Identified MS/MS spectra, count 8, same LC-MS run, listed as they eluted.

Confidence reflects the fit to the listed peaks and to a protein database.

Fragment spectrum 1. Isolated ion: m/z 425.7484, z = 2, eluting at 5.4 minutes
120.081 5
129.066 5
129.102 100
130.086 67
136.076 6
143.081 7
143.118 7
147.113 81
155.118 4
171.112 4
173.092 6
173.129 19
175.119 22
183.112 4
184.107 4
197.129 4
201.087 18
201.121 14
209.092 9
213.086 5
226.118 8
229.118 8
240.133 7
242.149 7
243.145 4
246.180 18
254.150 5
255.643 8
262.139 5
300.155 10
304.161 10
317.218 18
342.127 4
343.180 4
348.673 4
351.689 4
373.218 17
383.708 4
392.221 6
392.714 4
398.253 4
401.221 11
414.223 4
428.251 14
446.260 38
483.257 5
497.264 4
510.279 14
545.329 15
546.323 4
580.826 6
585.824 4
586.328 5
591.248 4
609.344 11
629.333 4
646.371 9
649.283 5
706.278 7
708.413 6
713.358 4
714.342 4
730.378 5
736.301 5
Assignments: 175.119 y1 | 373.218 y3 | 510.279 y4 | 609.344 y5 | 255.643 y4²⁺ | 242.149 b3 | 143.081 b2 | 708.413 y6
Matches:
1. AAVVHPTR | fairly high, 90%
Chemical formula: C37H63N13O10 | Protein's organism: Arabidopsis thaliana
Apparently also in the isolation window: NKKEETVEAVK, 3+, precursor 425.57. Ions: 147.113 y1 | 243.145 b2 | 246.180 y2 | 317.218 y3 | 446.260 y4 | 545.329 y5 | 646.371 y6

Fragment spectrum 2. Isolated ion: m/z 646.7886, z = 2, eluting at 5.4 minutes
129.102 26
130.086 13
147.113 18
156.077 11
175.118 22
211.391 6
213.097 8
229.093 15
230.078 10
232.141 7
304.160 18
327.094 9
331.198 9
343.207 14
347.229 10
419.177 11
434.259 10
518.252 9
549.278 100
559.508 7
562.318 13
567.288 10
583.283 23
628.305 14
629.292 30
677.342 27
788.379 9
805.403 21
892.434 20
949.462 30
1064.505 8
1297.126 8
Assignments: 949.462 y9 | 677.342 y6 | 129.102 y1-H2O | 805.403 y7 | 892.434 y8 | 147.113 y1 | 229.093 b3 | 130.086 y1-NH3 | 562.318 y5 | 347.229 y3 | 434.259 y4 | 788.379 y7-NH3 | 327.094 b4-NH3
Matches:
1. GGNDGSQDQSSLK | high, 99%
Chemical formula: C49H81N17O24

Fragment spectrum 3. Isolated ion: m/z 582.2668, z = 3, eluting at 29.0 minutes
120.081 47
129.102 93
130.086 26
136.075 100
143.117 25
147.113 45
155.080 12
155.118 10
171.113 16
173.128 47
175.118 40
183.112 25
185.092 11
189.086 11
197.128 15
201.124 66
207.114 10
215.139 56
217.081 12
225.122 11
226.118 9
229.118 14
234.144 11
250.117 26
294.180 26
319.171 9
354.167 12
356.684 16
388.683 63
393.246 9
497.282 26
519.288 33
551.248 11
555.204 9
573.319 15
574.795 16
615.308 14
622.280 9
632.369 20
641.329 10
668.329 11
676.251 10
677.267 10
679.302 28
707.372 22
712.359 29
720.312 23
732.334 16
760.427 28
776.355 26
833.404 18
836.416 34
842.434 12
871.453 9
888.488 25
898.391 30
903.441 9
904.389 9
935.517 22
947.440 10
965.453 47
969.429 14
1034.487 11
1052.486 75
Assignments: 129.102 y1-H2O | 388.683 y8²⁺ | 120.081 F immonium | 147.113 y1 | 898.391 b8 | 712.359 y8-CH4SO | 679.302 y7 | 130.086 y1-NH3 | 776.355 y8 | 356.684 y8-CH4SO²⁺ | 615.308 y7-CH4SO | 969.429 b9 | 551.248 y5 | 622.280 y6
Matches:
1. KSFAFDSDAPGAGM[+15.9949]AEK | fairly high, 90%
Chemical formula: C75H113N19O27S

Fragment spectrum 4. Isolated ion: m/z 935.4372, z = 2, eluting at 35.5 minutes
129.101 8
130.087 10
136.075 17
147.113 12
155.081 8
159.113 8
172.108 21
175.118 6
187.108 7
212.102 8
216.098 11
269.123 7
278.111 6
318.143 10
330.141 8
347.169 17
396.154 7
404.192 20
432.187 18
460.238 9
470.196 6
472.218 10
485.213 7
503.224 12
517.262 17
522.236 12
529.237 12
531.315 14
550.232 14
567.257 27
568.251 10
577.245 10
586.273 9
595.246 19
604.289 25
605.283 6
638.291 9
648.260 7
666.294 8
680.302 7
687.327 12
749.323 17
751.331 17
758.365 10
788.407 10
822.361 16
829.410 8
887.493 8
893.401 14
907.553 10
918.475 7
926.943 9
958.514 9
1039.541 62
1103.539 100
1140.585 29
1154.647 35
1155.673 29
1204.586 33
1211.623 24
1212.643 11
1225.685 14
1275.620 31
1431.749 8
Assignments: 1103.539 y11 | 1039.541 y11-CH4SO | 1204.586 y12 | 1275.620 y13 | 1140.585 y12-CH4SO | 567.257 a6 | 604.289 y6 | 1211.623 y13-CH4SO | 404.192 a5 | 595.246 b6 | 432.187 b5 | 517.262 y5 | 751.331 y7 | 749.323 b8-H2O | 136.075 Y immonium | 822.361 y8 | 893.401 y9 | 687.327 y7-CH4SO | 147.113 y1 | 758.365 y8-CH4SO | 318.143 PGY internal | 577.245 b6-H2O | 130.087 y1-NH3 | 638.291 a7 | 460.238 y4 | 129.101 y1-H2O | 155.081 GP internal | 212.102 GGP internal | 666.294 b7 | 269.123 GGPG internal | 278.111 b3
Matches:
1. YGGPGYATPLAAM[+15.9949]SGPSEK | high, 99%
Chemical formula: C82H124N20O28S

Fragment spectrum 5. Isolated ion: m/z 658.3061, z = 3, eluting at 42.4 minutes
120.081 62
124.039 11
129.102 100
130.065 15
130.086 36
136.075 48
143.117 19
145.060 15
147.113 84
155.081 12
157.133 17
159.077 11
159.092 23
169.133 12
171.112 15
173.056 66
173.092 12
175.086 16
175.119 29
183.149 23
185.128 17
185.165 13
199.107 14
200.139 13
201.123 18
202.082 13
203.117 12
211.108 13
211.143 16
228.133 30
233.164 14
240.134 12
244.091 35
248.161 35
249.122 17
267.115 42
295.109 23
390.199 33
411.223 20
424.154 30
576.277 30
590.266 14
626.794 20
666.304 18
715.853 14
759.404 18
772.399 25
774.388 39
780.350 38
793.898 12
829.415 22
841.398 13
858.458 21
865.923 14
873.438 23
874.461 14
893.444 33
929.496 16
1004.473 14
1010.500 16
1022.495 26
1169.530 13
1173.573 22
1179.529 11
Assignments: 129.102 y1-H2O | 147.113 y1 | 780.350 y13²⁺ | 130.086 y1-NH3 | 390.199 y3 | 228.133 b2 | 576.277 y4 | 772.399 y6 | 159.092 W immonium | 829.415 y7 | 211.108 b2-NH3 | 200.139 a2
Matches:
1. VQWM[+15.9949]HIDM[+15.9949]AGPVWNEK | fairly high, 90%
Chemical formula: C88H129N23O25S2

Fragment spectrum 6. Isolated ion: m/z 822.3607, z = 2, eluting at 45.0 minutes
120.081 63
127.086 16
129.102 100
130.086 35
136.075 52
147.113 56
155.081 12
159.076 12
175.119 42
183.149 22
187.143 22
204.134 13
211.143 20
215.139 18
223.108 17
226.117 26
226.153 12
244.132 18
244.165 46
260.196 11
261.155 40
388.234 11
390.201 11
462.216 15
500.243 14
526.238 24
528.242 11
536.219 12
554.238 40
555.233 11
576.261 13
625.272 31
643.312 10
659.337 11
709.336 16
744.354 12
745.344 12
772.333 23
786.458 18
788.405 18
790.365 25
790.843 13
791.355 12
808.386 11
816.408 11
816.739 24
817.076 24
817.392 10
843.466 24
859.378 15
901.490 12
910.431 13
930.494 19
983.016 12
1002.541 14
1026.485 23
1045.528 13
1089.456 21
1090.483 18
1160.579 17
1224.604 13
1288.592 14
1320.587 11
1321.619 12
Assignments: 129.102 y1-H2O | 120.081 F immonium | 147.113 y1 | 261.155 y2 | 554.238 b5 | 130.086 y1-NH3 | 625.272 b6 | 790.365 prec-CH4SO²⁺ | 526.238 a5 | 772.333 b7 | 1026.485 y9-CH4SO | 1089.456 b10-H2O | 244.132 y2-NH3 | 1090.483 y9 | 859.378 b8 | 536.219 b5-H2O | 808.386 y7-CH4SO | 390.201 y3
Matches:
1. [-17.0265]-QGFTHAFSM[+15.9949]TFENK | high, 99%
Chemical formula: C74H102N18O23S

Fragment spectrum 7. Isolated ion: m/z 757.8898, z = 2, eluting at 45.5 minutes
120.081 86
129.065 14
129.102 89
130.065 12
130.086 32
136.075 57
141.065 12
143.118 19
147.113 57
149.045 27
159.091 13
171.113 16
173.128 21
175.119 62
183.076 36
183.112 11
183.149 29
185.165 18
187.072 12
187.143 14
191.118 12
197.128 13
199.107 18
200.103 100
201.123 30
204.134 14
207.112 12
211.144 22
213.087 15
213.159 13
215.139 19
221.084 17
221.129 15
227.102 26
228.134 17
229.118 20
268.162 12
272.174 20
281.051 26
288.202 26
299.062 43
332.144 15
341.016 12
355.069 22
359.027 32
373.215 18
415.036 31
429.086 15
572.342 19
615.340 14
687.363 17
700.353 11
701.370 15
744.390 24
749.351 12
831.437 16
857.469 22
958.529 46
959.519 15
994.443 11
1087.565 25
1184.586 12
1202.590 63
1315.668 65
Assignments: 200.103 b2 | 1315.668 y11 | 1202.590 y10 | 175.119 y1 | 958.529 y8 | 183.076 b2-NH3 | 1087.565 y9 | 744.390 y6 | 857.469 y7 | 272.174 y2 | 373.215 y3 | 615.340 y5 | 1184.586 y10-H2O
Matches:
1. AQIDETLEEITPR | high, 99%
Chemical formula: C64H107N17O25

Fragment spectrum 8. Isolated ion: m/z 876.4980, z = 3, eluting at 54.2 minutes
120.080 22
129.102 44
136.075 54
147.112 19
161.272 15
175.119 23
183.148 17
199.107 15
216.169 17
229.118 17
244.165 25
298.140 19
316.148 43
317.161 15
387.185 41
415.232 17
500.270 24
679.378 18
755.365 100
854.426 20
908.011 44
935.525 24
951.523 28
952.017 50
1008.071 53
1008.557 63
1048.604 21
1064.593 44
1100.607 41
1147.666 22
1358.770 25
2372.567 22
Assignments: 755.365 y7 | 1008.071 y19²⁺ | 952.017 y18²⁺+i | 908.011 y17²⁺ | 1064.593 y20²⁺ | 129.102 y1-H2O | 316.148 b3 | 387.185 DSLA internal | 951.523 y18²⁺ | 244.165 y2 | 500.270 b5 | 1147.666 y22-H2O²⁺ | 854.426 y8 | 298.140 b3-H2O | 147.112 y1 | 415.232 y4 | 229.118 b2
Matches:
1. IDSLAIISPGRPDIVLLVPENGNPK | fairly high, 90%
Chemical formula: C118H199N31O36

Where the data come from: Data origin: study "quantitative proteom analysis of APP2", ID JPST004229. Species sampled: Arabidopsis thaliana. The study examines how Rubisco large subunit (RbcL) in Arabidopsis is processed at its N-terminus by chloroplast aminopeptidases (MetAP1C, AMPP2) and the acetyltransferase GNAT7. It asks how disrupting this pathway affects Rubisco assembly, stimulation and stability. This dataset is a quantitative proteome analysis related to AMPP2. Digestion of the proteins employed trypsin. Fragment spectra were generated by HCD and measured on Orbitrap Exploris 480.